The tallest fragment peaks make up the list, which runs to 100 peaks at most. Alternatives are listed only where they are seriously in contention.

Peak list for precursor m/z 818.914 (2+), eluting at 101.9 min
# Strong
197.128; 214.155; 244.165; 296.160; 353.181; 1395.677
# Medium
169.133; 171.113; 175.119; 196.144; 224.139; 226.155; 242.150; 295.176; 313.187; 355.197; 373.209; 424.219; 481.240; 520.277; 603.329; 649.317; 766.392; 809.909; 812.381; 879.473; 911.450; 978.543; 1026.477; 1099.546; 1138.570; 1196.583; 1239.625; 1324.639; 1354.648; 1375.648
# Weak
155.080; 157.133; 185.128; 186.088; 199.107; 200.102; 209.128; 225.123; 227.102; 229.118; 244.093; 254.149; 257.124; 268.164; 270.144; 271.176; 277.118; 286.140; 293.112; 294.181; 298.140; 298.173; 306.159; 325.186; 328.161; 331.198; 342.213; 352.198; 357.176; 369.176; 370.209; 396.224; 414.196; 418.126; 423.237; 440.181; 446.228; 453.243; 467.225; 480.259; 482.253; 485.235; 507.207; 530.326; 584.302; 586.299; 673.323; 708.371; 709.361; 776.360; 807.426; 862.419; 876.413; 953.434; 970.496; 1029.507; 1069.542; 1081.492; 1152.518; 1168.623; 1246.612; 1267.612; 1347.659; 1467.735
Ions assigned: int(IA-28) 157.133, int(GL) 171.113, int(IA) 185.128, int(GAG) 186.088, int(EP-28) 199.107, int(AGA) 200.102, a2 214.155, b2-18 224.139, b2-17 225.123, y2-18 226.155, int(EP) 227.102, int(LD) 229.118, b2 242.150, y2 244.165, int(AGAG) 257.124, int(EF) 277.118, int(GLD) 286.140, int(YE) 293.112, b3-18 295.176, b3-17 296.160, b3 313.187, a4 342.213, b4-18 352.198, b4-17 353.181, y3-18 355.197, int(AGLD) 357.176, b4 370.209, y3 373.209, b5-18 423.237, b5-17 424.219, int(YEF) 440.181, b6-18 480.259, b6-17 481.240, int(DVYE) 507.207, y4 520.277, y5 649.317, b8-18 708.371, parent-18^2+ 809.909, y6 812.381, y7 911.450, b10-18 970.496, y8 1026.477, b11-18 1099.546, y10 1196.583, b12-18 1246.612, y11 1267.612, y12 1324.639, b13-18 1375.648, y13 1395.677
Candidates, best first:
- QIAGAGLDVYEFEPK (high, 99%)
Modifications: none
Calculated mass: 1635.8144 Da
Explained intensity: 66%
Cleavages seen: 11 of 14
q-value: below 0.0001
Taxon: Ruegeria pomeroyi
Precursor neutral mass: 1635.813 Da
Residues whose order the peaks leave open: Q1-I2, G6-L7, P14-K15

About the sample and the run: The study covers Alteromonas macleodii and Ruegeria pomeroyi DSS-3. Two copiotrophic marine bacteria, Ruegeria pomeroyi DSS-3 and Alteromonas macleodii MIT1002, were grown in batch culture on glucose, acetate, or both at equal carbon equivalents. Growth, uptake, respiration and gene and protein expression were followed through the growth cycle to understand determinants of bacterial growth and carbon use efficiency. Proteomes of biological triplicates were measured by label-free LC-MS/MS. The sample: strain: DSS-3; material: cells; medium: acetate. Digestion: trypsin. The peptides were measured on Orbitrap Fusion.